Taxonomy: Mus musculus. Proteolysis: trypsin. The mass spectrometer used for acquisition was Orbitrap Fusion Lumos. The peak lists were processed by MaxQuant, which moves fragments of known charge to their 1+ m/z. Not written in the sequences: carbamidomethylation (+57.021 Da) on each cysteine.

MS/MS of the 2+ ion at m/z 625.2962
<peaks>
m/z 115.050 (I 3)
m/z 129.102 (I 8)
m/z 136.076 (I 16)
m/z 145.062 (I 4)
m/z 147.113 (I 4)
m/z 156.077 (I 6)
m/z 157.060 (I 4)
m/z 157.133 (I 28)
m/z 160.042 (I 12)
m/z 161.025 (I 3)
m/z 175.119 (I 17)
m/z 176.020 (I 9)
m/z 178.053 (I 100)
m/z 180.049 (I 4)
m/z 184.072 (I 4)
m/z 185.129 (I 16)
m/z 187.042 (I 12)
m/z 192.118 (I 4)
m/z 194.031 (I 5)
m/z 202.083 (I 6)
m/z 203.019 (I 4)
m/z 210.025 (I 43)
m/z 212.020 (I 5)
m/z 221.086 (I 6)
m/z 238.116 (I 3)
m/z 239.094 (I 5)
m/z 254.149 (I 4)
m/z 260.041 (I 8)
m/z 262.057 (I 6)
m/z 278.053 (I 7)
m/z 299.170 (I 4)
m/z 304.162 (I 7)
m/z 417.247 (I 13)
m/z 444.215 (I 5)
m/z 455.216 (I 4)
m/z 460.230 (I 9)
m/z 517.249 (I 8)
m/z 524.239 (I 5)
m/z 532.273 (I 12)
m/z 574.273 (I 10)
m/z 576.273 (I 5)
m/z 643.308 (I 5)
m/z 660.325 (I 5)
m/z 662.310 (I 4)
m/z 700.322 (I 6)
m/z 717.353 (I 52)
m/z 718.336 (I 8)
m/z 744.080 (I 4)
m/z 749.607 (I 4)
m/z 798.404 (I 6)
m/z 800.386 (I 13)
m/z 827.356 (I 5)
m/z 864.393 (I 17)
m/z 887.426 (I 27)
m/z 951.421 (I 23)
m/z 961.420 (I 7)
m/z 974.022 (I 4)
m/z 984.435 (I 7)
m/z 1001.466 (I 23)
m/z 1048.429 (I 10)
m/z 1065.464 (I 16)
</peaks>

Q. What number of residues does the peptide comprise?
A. 11 residues long.

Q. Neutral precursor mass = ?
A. Evaluating 2 × (m/z − 1.00728) gives 1248.578 Da.

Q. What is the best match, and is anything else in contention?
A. ALNSM[Oxidation]GQDLER 0.99

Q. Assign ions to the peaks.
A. 175.119 y1 +R, 304.162 y2 +E, 417.247 y3 +L, 532.273 y4 +D, 660.325 y5 +Q, 717.353 y6 +G, 864.393 y7 +M[Oxidation], 951.421 y8 +S, 1065.464 y9 +N, 185.129 b2 +AL, 299.170 b3 +N, 643.308 y5-NH3, 800.386 y7-CH4SO, 887.426 y8-CH4SO, 1001.466 y9-CH4SO, 1048.429 y9-NH3, 157.133 a2

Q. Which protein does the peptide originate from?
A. Desmoglein-1 (DSG1, Q02413, Homo sapiens), residues 129 to 139.